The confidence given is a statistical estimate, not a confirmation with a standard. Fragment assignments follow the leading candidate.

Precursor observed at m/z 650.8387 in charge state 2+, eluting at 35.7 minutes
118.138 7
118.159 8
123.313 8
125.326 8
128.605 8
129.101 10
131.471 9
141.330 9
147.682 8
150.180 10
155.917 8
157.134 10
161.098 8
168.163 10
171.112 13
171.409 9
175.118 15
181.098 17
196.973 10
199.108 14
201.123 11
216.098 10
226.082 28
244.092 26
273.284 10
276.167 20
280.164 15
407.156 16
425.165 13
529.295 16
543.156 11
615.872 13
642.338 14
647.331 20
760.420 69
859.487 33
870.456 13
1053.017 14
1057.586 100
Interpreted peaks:
- y_1+ +R, 175.118
- y_2+ +T, 276.167
- y_5+ +ELE, 647.331
- y_6+ +I, 760.420
- y_7+ +V, 859.487
- y_9+ +PT, 1057.586
- y_9++, 529.295
- b_2+ +QD, 244.092
- b_2-H2O+, 226.082
- b_4-NH3+, 425.165
- a_2+, 216.098
- internal PT-CO, 171.112
- internal PT-H2O, 181.098
- internal PT, 199.108
- internal TV, 201.123
Proposed peptide: QDPTVIELETR, very high, 99%
PTMs: none | Calculated monoisotopic mass: 1299.6670 Da | Precursor neutral mass: 1299.663 Da | Residues the ladder does not order: Q1-D2, P3-T4, E7-E9

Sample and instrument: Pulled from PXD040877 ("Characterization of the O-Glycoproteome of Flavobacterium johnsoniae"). Sample origin: Flavobacterium johnsoniae UW101. Sample details: strain: UW101; extract: SDS-PAGE gel bands, trypsin digest. The peptides come from proteins digested with trypsin. Source instrument: Orbitrap Fusion Lumos.